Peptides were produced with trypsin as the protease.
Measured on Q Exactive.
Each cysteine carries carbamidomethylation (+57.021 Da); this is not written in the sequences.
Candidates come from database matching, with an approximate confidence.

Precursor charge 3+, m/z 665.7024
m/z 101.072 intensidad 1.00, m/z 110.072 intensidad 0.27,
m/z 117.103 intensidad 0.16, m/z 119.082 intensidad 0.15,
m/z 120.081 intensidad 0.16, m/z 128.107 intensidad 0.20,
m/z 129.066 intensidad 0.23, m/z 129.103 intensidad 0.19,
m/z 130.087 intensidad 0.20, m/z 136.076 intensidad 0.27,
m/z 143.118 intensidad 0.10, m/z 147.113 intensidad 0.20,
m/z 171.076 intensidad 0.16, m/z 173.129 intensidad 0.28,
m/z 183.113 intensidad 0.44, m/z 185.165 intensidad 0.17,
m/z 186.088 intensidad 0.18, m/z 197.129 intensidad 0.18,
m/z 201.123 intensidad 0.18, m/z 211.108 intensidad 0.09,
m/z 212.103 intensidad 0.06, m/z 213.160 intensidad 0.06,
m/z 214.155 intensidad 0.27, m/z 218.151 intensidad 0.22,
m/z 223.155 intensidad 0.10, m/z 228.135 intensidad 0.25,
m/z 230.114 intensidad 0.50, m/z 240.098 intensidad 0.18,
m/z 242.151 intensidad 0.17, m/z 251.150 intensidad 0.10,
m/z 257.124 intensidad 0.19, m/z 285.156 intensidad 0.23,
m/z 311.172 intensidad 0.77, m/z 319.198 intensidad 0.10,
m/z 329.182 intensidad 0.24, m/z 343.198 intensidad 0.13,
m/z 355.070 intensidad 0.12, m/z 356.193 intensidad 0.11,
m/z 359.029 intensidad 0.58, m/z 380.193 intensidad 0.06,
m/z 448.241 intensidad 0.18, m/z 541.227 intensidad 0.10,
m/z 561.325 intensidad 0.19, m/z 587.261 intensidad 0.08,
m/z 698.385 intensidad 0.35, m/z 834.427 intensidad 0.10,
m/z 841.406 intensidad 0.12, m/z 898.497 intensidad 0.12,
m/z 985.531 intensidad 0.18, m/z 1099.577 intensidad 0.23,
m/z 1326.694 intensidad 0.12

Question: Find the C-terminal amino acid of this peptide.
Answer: K = lysine.

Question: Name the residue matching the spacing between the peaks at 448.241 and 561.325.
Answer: The gap amounts to 113.084; the matching residue is leucine or isoleucine (L/I) at residue mass 113.084.

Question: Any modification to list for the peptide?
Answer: None.

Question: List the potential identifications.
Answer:
1. VTQIVQGAVNSTVHLETAK (prob. 99%)

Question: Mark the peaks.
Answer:
m/z 101.07: immonium Q
m/z 110.07: immonium H
m/z 129.10: y1-H2O
m/z 130.09: y1-NH3
m/z 147.11: y1
m/z 173.13: a2
m/z 183.11: b2-H2O
m/z 201.12: b2
m/z 218.15: y2
m/z 228.14: int GAV
m/z 257.12: int QGA
m/z 285.16: int VQG
m/z 311.17: b3-H2O
m/z 319.20: y3
m/z 329.18: b3
m/z 343.20: int TQI
m/z 356.19: int VQGA
m/z 380.19: int HLE
m/z 448.24: y4
m/z 561.33: y5
m/z 698.39: y6
m/z 898.50: y8
m/z 985.53: y9
m/z 1099.58: y10
m/z 1326.69: y13

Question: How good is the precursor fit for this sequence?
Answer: The calculated m/z equals 665.7005; accordingly, the error equals +2.9 ppm.

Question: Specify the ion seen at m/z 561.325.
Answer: The ion at m/z 561.325 is y5, corresponding to the last 5 residues (LETAK), charge 1+.

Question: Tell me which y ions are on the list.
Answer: y1, y2, y3, y4, y5, y6, y8, y9, y10 and y13.

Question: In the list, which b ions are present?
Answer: b2 and b3.